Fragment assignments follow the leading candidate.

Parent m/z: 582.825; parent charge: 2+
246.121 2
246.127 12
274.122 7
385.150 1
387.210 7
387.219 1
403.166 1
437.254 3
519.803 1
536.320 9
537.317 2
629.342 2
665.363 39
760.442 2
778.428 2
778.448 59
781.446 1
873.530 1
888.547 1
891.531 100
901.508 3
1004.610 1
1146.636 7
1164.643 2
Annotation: y3+ +VYR at 437.25, y4+ +V at 536.32, y5+ +E at 665.36, y6+ +L at 778.45, y7+ +L at 891.53, y8+ +I at 1004.61, b2+ +C[+57.0215]I at 274.12, b3+ +L at 387.21, b5+ +LE at 629.34, y6-H2O+ at 760.44, y7-H2O+ at 873.53, a2+ at 246.13, parent+ at 1164.64
Proposed peptide: C[+57.0215]ILLEVVYR
Estimated probability: 99%
Mods: carbamidomethylation on C1
Explained intensity: 92%
Cleavages seen: 6 of 8
Precursor neutral mass: 1163.635 Da
Order taken from the database: V7-R9

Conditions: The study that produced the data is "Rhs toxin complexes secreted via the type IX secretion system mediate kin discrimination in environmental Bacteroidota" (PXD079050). The biological source of the sample is Chryseobacterium nematophagum. Digestion was done with trypsin. Spectra were acquired on timsTOF HT.